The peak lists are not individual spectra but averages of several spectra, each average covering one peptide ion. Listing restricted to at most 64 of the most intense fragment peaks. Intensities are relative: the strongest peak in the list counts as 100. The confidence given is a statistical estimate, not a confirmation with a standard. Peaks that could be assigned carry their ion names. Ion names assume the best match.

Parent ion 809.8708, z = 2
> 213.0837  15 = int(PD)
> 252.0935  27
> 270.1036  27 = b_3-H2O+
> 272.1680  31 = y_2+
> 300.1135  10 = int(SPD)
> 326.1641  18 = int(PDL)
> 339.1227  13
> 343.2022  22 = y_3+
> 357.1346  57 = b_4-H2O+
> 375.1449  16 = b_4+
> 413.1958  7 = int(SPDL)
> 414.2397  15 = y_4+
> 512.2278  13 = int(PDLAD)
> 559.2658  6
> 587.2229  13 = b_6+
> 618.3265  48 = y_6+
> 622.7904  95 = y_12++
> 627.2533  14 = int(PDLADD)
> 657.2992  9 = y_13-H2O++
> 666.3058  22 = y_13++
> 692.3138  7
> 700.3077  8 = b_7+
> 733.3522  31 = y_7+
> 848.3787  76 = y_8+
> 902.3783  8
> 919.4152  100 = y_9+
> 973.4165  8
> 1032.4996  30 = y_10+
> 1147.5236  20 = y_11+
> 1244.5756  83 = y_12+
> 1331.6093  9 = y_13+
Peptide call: [Acetyl]-ASSSPDLADDGFAAPR - 99%
Elemental formula: C68H103N19O27
Calculated monoisotopic mass: 1617.7271 Da
Matched intensity: 92%
Bond coverage: 11 of 15

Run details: The sample was prepared from Zea mays. Fragmentation mode: CID.